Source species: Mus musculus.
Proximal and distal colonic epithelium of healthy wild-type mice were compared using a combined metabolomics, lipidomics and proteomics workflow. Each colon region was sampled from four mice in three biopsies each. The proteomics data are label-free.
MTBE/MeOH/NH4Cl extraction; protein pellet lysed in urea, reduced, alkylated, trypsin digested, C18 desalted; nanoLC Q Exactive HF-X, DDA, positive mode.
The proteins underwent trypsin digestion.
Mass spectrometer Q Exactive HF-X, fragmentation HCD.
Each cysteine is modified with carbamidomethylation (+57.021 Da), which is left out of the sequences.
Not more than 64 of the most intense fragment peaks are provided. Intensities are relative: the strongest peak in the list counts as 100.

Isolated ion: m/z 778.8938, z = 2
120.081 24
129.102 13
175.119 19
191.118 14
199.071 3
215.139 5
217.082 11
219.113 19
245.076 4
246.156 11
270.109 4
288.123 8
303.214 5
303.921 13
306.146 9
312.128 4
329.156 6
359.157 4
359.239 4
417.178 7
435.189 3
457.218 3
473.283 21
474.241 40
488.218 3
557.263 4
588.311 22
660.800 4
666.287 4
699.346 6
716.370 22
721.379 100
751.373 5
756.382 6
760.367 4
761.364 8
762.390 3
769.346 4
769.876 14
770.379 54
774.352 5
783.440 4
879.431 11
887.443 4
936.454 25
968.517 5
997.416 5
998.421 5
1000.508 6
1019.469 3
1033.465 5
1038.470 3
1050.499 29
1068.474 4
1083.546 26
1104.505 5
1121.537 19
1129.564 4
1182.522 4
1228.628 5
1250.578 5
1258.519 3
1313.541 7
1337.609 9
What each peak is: -
Peptide call: none found
Measured neutral mass: 1555.773 Da